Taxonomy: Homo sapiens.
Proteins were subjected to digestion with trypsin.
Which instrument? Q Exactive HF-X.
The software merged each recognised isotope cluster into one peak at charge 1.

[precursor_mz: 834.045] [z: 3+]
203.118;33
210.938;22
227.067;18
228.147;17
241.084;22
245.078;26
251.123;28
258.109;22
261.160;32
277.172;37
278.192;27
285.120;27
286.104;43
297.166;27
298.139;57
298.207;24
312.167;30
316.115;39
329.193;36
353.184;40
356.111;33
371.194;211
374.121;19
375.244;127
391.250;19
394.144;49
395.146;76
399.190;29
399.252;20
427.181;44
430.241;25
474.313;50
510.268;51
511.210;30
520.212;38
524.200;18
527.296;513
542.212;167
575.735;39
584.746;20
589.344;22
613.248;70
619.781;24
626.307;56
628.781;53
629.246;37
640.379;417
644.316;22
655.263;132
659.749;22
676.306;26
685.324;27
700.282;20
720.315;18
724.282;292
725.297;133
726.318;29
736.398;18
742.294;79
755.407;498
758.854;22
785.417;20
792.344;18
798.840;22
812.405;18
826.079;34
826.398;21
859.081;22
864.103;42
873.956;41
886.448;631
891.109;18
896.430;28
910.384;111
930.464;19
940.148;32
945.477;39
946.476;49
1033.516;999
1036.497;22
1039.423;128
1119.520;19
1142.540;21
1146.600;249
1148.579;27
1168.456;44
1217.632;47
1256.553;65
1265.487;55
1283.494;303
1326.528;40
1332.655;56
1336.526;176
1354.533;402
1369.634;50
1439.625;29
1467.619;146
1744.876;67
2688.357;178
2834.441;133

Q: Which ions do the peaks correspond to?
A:
  1033.516 y9
  886.448 y8
  527.296 y5
  755.407 y7
  640.379 y6
  1354.533 b12
  1283.494 b11
  724.282 b6-H2O
  1146.600 y10
  371.194 b7-H3PO4^2
  1336.526 b12-H2O
  542.212 int(PAEED)
  1467.619 b13
  655.263 b5
  1039.423 b9
  910.384 b8
  742.294 b6
  395.146 b3
  613.248 int(PAEEDA)
  1256.553 b12-H3PO4
  298.139 int(PAE)
  1332.655 y12
  1265.487 b11-H2O
  628.781 b12-H3PO4^2
  510.268 y5-NH3
  1369.634 b13-H3PO4
  394.144 int(FMD)
  1217.632 y11
  1168.456 b10
  427.181 int(PAEE)
  353.184 int(PTGP)
  575.735 b10-H2O^2
  316.115 int(EDA)
  520.212 b9^2
  329.193 y3
  356.111 int(EED-H2O)
  261.160 int(LF)
  511.210 b9-H2O^2
  312.167 y3-NH3
  1439.625 a13
  685.324 b13-H3PO4^2
  297.166 b3-H3PO4
  245.078 int(ED)
  430.241 y4
  758.854 b14-H3PO4^2
  798.840 b14-H2O^2
  644.316 b6-H3PO4
  584.746 b10^2
  374.121 int(EED)
  812.405 b8-H3PO4
  227.067 int(ED-H2O)
  228.147 b2

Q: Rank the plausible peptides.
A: ARS(+79.97)PYSPAEEDALFMDLPTGPR 99%

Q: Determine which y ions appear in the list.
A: y3, y4, y5, y6, y7, y8, y9, y10, y11 and y12.

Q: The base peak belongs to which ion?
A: m/z 1033.516 corresponds to y9, i.e. the last 9 residues (FMDLPTGPR), charge 1+.

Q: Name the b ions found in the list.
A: b2, b3, b5, b6, b8, b9, b10, b11, b12 and b13.